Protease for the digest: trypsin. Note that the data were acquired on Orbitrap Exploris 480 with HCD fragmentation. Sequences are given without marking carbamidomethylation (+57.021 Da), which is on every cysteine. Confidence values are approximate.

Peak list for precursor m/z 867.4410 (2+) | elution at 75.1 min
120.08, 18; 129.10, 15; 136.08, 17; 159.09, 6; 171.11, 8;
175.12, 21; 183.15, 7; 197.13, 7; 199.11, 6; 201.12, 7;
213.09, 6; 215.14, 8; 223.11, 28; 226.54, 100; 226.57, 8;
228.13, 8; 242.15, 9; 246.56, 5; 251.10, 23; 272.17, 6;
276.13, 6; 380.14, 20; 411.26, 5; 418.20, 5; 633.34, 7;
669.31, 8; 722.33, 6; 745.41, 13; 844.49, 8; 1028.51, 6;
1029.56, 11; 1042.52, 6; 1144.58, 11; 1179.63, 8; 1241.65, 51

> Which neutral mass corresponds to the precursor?
Evaluating 2 × (m/z − 1.00728) gives 1732.867 Da.

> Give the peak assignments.
136.08: Imm-Y
171.11: int. IG
175.12: y1
197.13: int. IT-H2O
213.09: int. PD
215.14: int. IT
223.11: a2
228.13: int. QV
251.10: b2
380.14: b3
418.20: y4
745.41: y7
844.49: y8
1029.56: y10
1144.58: y11
1241.65: y12

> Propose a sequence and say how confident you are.
SYELPDGQVITIGGER
How sure: 99%